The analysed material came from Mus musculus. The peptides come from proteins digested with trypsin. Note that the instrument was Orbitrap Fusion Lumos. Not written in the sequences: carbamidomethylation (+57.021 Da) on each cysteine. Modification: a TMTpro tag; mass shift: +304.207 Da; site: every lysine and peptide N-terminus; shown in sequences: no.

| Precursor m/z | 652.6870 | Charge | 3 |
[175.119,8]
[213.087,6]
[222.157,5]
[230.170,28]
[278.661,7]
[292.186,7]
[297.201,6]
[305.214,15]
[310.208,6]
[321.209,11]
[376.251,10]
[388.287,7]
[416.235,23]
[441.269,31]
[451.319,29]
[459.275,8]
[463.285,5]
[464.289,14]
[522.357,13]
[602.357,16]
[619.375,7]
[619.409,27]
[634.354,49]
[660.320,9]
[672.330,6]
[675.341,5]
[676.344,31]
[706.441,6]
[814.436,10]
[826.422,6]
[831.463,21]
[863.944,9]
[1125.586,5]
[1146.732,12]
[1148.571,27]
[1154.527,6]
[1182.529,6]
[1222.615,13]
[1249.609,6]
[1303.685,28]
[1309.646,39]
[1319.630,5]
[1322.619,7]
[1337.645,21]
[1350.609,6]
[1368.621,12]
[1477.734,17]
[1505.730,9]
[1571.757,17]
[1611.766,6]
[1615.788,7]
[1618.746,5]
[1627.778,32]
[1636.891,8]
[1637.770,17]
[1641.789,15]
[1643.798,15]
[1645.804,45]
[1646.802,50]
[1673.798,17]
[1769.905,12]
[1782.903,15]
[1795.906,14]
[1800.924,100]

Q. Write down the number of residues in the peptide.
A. 13 residues in total.

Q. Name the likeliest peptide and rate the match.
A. ASRPDATCSSPAK - 99%

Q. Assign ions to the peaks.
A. a10 (1309.646), y1 (451.319), y3 (619.409), b5^2 (416.235), b10 (1337.645), b5 (831.463), a12 (1477.734), b3-NH3 (602.357), whole tag (305.214), y9-H2O (1222.615), y2 (522.357), b1 (376.251), b5-NH3 (814.436), b12 (1505.730), b10-H2O^2 (660.320), y4 (706.441), y3^2 (310.208), b2 (463.285), b10-H2O (1319.630), y8 (1125.586)

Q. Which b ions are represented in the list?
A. b1, b2, b5, b10 and b12.

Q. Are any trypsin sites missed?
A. Zero missed sites.

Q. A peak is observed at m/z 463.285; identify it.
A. m/z 463.285 corresponds to b2, i.e. the first 2 residues (AS), charge 1+.

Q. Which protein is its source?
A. Chondroadherin (Chad, O55226), residues 318 to 330.